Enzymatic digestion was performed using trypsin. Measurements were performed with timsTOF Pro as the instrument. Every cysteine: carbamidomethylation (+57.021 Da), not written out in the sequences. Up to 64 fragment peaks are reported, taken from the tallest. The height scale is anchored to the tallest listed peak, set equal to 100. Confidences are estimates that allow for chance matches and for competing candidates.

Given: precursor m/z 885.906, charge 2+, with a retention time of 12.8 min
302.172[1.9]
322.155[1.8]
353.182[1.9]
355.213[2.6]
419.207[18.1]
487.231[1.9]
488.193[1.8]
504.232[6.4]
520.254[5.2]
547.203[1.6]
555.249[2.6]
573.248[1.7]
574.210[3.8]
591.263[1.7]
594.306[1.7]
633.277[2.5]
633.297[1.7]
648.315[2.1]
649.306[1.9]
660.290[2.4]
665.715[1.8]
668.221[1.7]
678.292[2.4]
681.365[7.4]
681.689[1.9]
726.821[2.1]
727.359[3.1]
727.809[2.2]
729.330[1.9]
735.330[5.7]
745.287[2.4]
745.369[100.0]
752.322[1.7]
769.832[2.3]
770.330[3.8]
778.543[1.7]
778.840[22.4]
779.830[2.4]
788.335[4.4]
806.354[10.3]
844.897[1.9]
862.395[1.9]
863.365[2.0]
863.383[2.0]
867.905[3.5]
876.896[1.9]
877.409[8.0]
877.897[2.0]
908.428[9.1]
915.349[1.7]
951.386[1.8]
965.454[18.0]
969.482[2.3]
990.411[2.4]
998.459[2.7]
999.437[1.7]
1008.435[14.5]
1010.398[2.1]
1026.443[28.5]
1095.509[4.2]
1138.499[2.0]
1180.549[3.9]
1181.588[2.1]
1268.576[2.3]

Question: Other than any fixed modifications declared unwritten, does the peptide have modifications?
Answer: Yes, it has oxidation on M15.

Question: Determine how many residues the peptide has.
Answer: Residues: 16.

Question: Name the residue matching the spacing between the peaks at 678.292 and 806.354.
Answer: A gap of 128.062 fits glutamine (Q), residue mass 128.059.

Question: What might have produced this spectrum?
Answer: TLSSDSSQGYPQTPM[+15.9949]R
Probability correct: 99%
Not ruled out: n/a

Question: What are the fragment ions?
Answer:
745.369 → y6
1026.443 → b10
778.840 → y14++
419.207 → y3
965.454 → y8
1008.435 → b10-H2O
806.354 → b8
908.428 → y7
681.365 → y6-CH4SO
504.232 → b5
735.330 → y13++
520.254 → y4
788.335 → b8-H2O
1180.549 → y10
770.330 → y14-NH3++
727.359 → y6-H2O
678.292 → b7
660.290 → b7-H2O
769.832 → y14-H2O++
648.315 → y5
863.383 → b9
302.172 → b3
876.896 → p-H2O++
322.155 → y2
573.248 → b6-H2O
591.263 → b6

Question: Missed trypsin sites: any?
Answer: Count: 0.

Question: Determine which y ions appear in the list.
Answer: y2, y3, y4, y5, y6, y7, y8, y10, y13 and y14.

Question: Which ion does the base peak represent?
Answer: The ion y6 gives the peak at m/z 745.369; it corresponds to the last 6 residues (PQTPMR), charge 1+.

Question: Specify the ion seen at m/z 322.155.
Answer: m/z 322.155 is due to y2, that is, the last 2 residues (MR), charge 1+.